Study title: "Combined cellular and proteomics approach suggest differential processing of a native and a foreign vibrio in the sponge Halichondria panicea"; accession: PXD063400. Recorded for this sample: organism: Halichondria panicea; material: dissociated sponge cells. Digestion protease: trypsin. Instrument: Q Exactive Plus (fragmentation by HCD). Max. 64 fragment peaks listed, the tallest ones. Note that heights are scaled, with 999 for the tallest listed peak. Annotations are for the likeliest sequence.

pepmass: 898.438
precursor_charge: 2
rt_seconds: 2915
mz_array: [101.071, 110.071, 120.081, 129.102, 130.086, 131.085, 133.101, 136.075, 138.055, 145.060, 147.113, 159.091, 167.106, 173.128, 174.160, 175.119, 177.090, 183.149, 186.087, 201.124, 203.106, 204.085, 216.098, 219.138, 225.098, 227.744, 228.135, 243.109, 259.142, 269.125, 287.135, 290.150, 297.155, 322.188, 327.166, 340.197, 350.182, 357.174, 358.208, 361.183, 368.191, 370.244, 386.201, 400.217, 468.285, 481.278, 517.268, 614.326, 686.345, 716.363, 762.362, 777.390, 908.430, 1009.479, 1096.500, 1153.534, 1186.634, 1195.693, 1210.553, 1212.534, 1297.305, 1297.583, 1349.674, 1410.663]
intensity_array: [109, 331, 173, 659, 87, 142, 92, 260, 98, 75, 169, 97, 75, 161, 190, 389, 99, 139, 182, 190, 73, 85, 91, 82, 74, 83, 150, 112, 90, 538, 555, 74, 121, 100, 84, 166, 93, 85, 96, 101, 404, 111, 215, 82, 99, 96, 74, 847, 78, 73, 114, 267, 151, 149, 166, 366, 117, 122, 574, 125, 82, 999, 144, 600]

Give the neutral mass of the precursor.
1794.861 Da [(m/z − 1.00728) × 2].

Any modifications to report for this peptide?
Yes. Reportable: oxidation on M11.

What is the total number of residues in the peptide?
A total of 18 residues.

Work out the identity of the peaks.
1297.583 [y13], 614.326 [y6], 1410.663 [y14], 1210.553 [y12], 287.135 [b3], 269.125 [b3-H2O], 368.191 [b4-H2O], 175.119 [y1], 1153.534 [y11], 386.201 [b4], 201.124 [internal-TV], 186.087 [b2], 120.081 [imm(F)], 1096.500 [y10], 173.128 [internal-TV-CO], 908.430 [y8], 228.135 [internal-GLG], 1009.479 [y9], 481.278 [b5-H2O], 358.208 [a4], 216.098 [internal-NT], 259.142 [a3], 145.060 [internal-SG], 290.150 [y2], 517.268 [y5]

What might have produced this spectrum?
ANTVLSGGSTM(+15.99)FPGLGDR [98%]

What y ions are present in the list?
y1, y2, y5, y6, y8, y9, y10, y11, y12, y13 and y14.

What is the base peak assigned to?
m/z 1297.583: y13, the last 13 residues (SGGSTMFPGLGDR), charge 1+.

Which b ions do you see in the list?
b2, b3 and b4.